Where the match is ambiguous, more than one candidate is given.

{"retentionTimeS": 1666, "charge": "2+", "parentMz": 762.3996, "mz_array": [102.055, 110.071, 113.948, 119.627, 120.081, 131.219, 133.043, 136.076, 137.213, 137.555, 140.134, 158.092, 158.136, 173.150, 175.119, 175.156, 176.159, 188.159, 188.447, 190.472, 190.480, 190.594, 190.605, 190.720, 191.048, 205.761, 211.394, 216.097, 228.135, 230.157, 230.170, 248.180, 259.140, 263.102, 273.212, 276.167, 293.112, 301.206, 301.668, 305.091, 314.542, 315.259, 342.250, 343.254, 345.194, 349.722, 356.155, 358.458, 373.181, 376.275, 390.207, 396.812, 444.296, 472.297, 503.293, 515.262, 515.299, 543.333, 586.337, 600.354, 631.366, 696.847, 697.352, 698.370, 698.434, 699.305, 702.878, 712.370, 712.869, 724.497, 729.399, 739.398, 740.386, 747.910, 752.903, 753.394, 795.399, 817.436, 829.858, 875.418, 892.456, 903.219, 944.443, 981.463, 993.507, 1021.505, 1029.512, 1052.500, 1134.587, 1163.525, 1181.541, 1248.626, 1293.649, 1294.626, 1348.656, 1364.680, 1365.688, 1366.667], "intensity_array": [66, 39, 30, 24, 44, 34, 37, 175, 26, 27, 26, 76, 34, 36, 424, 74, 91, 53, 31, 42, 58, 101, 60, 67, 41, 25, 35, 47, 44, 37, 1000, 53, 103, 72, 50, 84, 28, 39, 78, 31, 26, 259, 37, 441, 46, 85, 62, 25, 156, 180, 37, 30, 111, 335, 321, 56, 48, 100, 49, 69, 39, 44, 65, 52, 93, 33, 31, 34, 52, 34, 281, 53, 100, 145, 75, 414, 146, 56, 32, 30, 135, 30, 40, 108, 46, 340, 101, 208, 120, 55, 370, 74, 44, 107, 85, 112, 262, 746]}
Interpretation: (tmt)-IEAGEYEINTR
ID confidence: almost certain
Modifications: a TMT 6/10/11-plex tag on the N-terminus | Calculated monoisotopic mass: 1522.7830 Da | Precursor mass error: +1.1 ppm | Intensity explained: 57% | Cleavages seen: 10 of 10 | Taxon: Oceanidesulfovibrio marinus | Observed mass: 1522.785 Da | Residues the ladder does not order: none
What each peak is: 102.055 immonium E, 136.076 immonium Y, 158.092 y1-NH3, 175.119 y1, 216.097 int NT, 228.135 int IN, 230.170 tag ion, 259.140 y2-NH3, 276.167 y2, 293.112 int EY, 315.259 a1, 343.254 b1, 373.181 y3-NH3, 390.207 y3, 472.297 b2, 503.293 y4, 543.333 b3, 600.354 b4, 729.399 b5, 753.394 precursor-H2O²⁺, 795.399 y6, 892.456 b6, 981.463 y8, 993.507 a7, 1021.505 b7, 1052.500 y9, 1134.587 b8, 1163.525 y10-H2O, 1181.541 y10, 1248.626 b9

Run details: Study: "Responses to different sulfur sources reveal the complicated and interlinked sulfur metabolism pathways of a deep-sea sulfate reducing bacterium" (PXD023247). Sampled organism(s): Oceanidesulfovibrio marinus. Peptides were produced with trypsin as the protease. Instrument: Q Exactive Plus, HCD.